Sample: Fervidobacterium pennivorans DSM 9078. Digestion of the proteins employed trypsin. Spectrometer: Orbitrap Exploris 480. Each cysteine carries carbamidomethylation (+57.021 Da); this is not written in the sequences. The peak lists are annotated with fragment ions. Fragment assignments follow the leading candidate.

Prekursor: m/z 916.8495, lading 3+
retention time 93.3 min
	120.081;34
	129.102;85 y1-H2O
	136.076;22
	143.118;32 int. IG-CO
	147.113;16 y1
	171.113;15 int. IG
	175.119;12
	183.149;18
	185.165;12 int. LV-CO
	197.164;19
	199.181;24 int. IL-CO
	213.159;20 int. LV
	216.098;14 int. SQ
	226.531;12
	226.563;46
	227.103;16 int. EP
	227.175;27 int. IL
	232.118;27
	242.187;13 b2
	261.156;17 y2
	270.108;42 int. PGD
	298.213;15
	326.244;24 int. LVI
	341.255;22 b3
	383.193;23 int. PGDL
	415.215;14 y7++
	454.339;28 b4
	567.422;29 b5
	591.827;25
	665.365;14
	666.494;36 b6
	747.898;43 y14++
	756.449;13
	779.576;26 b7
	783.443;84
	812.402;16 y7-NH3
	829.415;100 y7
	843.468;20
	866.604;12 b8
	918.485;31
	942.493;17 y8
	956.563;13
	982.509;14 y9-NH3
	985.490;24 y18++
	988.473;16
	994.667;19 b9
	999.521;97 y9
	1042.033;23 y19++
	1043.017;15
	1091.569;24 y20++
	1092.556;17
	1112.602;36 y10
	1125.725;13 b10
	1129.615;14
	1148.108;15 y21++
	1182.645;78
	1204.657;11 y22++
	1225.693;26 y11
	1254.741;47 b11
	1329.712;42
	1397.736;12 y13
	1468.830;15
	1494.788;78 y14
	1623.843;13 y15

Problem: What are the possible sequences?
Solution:
* KLVILVLSQMEPGDLIGLPARDENK | 99%